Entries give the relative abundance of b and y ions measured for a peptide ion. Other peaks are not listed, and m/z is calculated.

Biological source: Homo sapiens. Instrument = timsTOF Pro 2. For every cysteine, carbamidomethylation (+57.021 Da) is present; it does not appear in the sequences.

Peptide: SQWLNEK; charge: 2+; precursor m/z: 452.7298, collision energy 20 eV
- 216.098 | 20 b2
- 276.155 | 20 y2
- 390.198 | 15 y3
- 402.177 | 15 b3
- 503.282 | 38 y4
- 515.261 | 20 b4
- 629.304 | 16 b5
- 689.362 | 100 y5
- 817.420 | 16 y6

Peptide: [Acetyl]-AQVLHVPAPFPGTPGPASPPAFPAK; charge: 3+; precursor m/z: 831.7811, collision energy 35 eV
- 315.203 | 82 y3
- 454.266 | 84 b4
- 478.272 | 75 b9++
- 491.771 | 55 y10++
- 520.282 | 60 y11++
- 551.806 | 75 b10++
- 568.809 | 100 y12++
- 591.325 | 41 b5
- 600.332 | 94 b11++
- 630.361 | 37 y6
- 679.367 | 99 b13++
- 690.393 | 92 b6
- 696.370 | 90 y15++
- 727.414 | 87 y7
- 787.446 | 44 b7
- 814.446 | 34 y8
- 858.483 | 46 b8
- 902.475 | 78 y19++
- 955.536 | 52 b9
- 982.536 | 13 y10
- 1020.539 | 85 y21++
- 1039.557 | 67 y11
- 1102.604 | 32 b10
- 1136.610 | 34 y12
- 1138.597 | 38 b23++
- 1357.726 | 36 b13

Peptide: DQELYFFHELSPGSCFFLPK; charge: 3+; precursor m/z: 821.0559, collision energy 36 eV
- 244.093 | 8 b2
- 244.166 | 25 y2
- 326.197 | 10 y5++
- 357.250 | 25 y3
- 373.135 | 61 b3
- 486.219 | 41 b4
- 504.318 | 14 y4
- 526.765 | 100 y9++
- 540.743 | 4 b8++
- 570.281 | 33 y10++
- 605.264 | 17 b9++
- 649.283 | 12 b5
- 651.386 | 9 y5
- 661.806 | 18 b10++
- 691.345 | 8 y12++
- 705.322 | 18 b11++
- 759.874 | 21 y13++
- 782.359 | 6 b13++
- 796.351 | 30 b6
- 811.417 | 10 y6
- 825.875 | 4 b14++
- 833.408 | 32 y14++
- 898.449 | 10 y7
- 906.943 | 54 y15++
- 943.420 | 5 b7
- 955.471 | 28 y8
- 979.425 | 10 b16++
- 988.474 | 62 y16++
- 1045.016 | 53 y17++
- 1052.523 | 68 y9
- 1080.479 | 4 b8
- 1109.501 | 11 b18++
- 1109.537 | 40 y18++
- 1139.555 | 27 y10
- 1209.521 | 3 b9
- 1252.639 | 6 y11
- 1322.605 | 12 b10
- 1381.682 | 1 y12
- 1409.637 | 11 b11

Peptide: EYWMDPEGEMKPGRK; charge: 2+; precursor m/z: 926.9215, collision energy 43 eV
- 293.113 | 59 b2
- 457.288 | 45 y4
- 479.193 | 86 b3
- 725.260 | 100 b5
- 822.313 | 86 b6
- 1128.583 | 87 y10
- 1374.650 | 20 y12

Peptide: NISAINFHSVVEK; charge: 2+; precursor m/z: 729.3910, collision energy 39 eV
- 228.134 | 80 b2
- 315.166 | 67 b3
- 375.224 | 75 y3
- 386.203 | 6 b4
- 474.292 | 100 y4
- 499.287 | 60 b5
- 561.324 | 64 y5
- 613.330 | 19 b6
- 698.383 | 53 y6
- 845.452 | 58 y7
- 959.495 | 79 y8
- 1072.579 | 41 y9
- 1083.558 | 23 b10
- 1143.616 | 54 y10
- 1182.627 | 51 b11
- 1230.648 | 24 y11

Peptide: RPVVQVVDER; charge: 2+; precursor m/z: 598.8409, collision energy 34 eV
- 304.162 | 80 y2
- 518.257 | 29 y4
- 580.357 | 58 b5
- 679.425 | 63 b6
- 893.520 | 100 b8
- 1022.563 | 42 b9
- 1040.573 | 45 y9

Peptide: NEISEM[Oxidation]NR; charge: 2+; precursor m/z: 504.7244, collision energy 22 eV
- 244.093 | 46 b2
- 357.177 | 39 b3
- 444.209 | 26 b4
- 565.240 | 42 y4
- 573.251 | 40 b5
- 652.272 | 100 y5
- 765.356 | 45 y6
- 894.399 | 20 y7

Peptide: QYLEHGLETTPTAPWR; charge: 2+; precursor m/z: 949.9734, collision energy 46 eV
- 292.129 | 5 b2
- 458.251 | 60 y3
- 534.256 | 63 b4
- 727.389 | 53 y6
- 728.336 | 71 b6
- 841.420 | 44 b7
- 929.484 | 100 y8
- 1228.632 | 12 y11

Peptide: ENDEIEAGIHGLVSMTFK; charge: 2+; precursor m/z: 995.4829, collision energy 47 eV
- 395.229 | 53 y3
- 488.162 | 52 b4
- 613.301 | 52 y5
- 801.326 | 100 b7
- 882.475 | 30 y8
- 971.432 | 32 b9
- 1019.534 | 20 y9
- 1189.640 | 63 y11